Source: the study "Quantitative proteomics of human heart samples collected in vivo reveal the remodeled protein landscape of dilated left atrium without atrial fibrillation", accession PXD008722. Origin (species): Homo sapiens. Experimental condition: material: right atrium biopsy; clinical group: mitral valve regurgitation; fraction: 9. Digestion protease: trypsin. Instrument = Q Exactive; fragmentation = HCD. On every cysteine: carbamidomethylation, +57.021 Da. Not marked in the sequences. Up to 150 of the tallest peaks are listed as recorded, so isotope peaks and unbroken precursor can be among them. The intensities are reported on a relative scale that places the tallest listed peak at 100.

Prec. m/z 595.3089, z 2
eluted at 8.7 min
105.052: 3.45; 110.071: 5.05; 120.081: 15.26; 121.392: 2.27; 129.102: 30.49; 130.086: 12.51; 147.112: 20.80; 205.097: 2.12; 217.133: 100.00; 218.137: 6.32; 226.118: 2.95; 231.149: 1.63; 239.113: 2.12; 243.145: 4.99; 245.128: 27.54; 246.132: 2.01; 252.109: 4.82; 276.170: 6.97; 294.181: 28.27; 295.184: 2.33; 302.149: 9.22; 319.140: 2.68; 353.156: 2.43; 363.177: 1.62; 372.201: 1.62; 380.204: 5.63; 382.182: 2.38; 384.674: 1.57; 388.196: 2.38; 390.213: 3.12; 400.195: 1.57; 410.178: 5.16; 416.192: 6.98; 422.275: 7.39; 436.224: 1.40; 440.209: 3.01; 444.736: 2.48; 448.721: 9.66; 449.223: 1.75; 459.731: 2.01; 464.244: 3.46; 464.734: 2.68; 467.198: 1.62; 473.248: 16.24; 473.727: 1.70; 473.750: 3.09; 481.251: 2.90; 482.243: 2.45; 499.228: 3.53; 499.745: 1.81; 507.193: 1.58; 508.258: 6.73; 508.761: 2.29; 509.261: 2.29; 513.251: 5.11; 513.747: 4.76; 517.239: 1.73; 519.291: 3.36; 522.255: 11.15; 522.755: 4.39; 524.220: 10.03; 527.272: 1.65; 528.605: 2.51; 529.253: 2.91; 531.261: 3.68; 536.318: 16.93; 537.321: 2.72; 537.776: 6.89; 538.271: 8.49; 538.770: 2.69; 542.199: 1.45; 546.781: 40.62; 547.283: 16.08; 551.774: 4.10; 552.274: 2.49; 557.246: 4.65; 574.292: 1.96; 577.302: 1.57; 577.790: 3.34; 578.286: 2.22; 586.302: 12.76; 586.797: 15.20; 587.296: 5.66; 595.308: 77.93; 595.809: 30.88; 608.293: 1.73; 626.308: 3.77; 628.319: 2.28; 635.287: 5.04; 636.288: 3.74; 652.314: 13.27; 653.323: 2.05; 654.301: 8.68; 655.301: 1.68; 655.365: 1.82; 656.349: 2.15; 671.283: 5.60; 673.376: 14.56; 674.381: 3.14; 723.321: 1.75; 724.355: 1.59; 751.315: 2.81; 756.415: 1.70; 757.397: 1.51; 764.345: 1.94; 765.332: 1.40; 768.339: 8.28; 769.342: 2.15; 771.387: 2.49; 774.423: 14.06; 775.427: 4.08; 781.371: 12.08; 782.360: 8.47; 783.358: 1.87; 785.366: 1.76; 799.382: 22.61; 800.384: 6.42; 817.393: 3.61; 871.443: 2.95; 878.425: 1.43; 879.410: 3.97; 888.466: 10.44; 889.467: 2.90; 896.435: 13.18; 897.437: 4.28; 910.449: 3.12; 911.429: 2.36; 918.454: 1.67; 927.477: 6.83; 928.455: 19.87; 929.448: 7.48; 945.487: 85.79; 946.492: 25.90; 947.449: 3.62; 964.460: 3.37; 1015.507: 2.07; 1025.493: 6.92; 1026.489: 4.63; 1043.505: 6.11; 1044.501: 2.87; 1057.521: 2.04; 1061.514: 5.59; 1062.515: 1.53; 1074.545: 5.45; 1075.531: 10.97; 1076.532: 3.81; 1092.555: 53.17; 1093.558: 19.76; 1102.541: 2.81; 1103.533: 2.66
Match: PFGNTHNKFK
Confidence: firm, 99%
Competing matches: none
PTMs: none
Monoisotopic mass: 1188.6040 Da
Error: -0.6 ppm
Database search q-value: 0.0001
Taxon: Homo sapiens
Order taken from the database: none
Matched peaks: a2 at 217.133, y8 at 945.487, precursor^2 at 595.308, y9 at 1092.555, y9^2 at 546.781, precursor^2 iso1 at 595.809, y1-H2O at 129.102, y2 at 294.181, b2 at 245.128, y8 iso1 at 946.492, y1 at 147.112, y8-NH3 at 928.455, y9 iso1 at 1093.558, y4 at 536.318, y8^2 at 473.248, y9^2 iso1 at 547.283, immonium F at 120.081, precursor-NH3^2 at 586.797, y5 at 673.376, y6 at 774.423, b8 at 896.435, precursor-H2O^2 at 586.302, y1-NH3 at 130.086, b9^2 at 522.255, y9-NH3 at 1075.531, y7 at 888.466, b8^2 at 448.721, b3 at 302.149, b6 at 654.301, y9-NH3^2 at 538.271, b7 at 768.339, y3 at 422.275, b4 at 416.192, y2-H2O at 276.170, b9-H2O at 1025.493, y9-H2O^2 at 537.776, y8-H2O at 927.477, a2 iso1 at 218.137, b9 at 1043.505, precursor-NH3^2 iso1 at 587.296, int(HNK) at 380.204, y9-H2O at 1074.545, int(GNTH) at 410.178, b9-H2O^2 at 513.251, immonium H at 110.071, int(NK) at 243.145, int(HN) at 252.109, b9-NH3^2 at 513.747, b9-H2O iso1 at 1026.489, b9^2 iso1 at 522.755, b8 iso1 at 897.437, y6 iso1 at 775.427, b8-NH3 at 879.410, y9-NH3 iso1 at 1076.532, b5-H2O at 499.228, y8-H2O^2 at 464.244, y4-NH3 at 519.291, y5 iso1 at 674.381, int(NKF) at 390.213, y8^2 iso1 at 473.750, b8-NH3^2 at 440.209, y7-NH3 at 871.443, y7 iso1 at 889.467, int(THNK) at 481.251, b9 iso1 at 1044.501, b7-NH3 at 751.315, y4 iso1 at 537.321, y9-NH3^2 iso1 at 538.770, b6-NH3^2 at 319.140, y8-NH3^2 at 464.734, y7^2 at 444.736, int(NTH) at 353.156, a4 at 388.196, y2 iso1 at 295.184, b7 iso1 at 769.342, y5-NH3 at 656.349, int(TH) at 239.113, int(FG) at 205.097, a9 at 1015.507, b2 iso1 at 246.132, b8^2 iso1 at 449.223, b5 at 517.239, y6-H2O at 756.415, b6 iso1 at 655.301, int(HNKF) at 527.272, int(NTHN) at 467.198, b7^2 at 384.674, y6-NH3 at 757.397, b8-H2O at 878.425, y7-NH3^2 at 436.224